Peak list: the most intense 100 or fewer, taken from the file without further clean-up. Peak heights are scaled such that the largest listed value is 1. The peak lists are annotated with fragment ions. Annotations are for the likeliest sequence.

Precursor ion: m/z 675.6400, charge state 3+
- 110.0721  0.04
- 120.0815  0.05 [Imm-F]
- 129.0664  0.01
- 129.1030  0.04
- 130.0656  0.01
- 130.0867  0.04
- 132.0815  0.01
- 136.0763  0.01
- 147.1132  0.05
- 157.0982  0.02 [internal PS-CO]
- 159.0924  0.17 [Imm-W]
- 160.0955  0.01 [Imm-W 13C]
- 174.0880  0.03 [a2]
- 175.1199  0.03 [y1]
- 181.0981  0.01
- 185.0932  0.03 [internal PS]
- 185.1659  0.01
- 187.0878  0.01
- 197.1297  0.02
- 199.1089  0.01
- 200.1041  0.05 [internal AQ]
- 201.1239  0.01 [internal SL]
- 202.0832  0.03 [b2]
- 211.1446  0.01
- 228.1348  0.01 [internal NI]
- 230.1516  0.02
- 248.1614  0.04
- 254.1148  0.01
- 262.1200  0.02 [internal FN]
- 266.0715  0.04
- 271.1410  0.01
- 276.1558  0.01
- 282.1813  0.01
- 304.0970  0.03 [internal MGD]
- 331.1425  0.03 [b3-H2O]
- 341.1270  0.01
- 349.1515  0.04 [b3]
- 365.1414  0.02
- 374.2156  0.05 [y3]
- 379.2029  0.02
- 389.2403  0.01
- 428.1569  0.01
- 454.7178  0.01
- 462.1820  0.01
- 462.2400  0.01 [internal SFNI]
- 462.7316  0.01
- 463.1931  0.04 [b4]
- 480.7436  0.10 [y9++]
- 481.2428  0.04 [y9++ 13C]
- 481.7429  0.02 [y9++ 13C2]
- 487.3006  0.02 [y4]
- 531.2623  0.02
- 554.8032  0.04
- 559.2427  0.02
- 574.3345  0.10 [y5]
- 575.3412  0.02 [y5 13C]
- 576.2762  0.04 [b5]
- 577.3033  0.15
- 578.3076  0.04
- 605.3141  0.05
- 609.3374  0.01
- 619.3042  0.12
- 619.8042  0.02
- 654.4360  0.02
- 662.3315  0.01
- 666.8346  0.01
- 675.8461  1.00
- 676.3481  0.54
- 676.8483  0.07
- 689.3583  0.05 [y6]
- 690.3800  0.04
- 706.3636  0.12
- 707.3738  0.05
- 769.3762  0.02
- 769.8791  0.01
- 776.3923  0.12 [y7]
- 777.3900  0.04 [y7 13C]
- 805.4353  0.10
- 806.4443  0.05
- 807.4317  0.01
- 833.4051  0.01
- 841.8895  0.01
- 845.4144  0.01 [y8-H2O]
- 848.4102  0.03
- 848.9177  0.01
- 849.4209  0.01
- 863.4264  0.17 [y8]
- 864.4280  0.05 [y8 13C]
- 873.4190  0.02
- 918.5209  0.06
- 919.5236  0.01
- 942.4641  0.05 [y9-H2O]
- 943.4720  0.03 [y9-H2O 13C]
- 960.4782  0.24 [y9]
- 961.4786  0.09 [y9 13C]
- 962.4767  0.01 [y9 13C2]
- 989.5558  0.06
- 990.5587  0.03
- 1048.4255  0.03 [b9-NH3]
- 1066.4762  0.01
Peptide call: NSFNIMGDWPSSDSLAQR
Estimated probability: 90%
PTMs: none
Theoretical neutral mass: 2023.9058 Da
Share of listed intensity explained: 36%
Taxon: Homo sapiens
Precursor neutral mass: 2023.898 Da
Residues whose order the peaks leave open: N1-S2, M6-W9, A16-Q17

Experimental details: Source species: Homo sapiens. Proteolytic enzyme: trypsin. Fragmentation mode: HCD.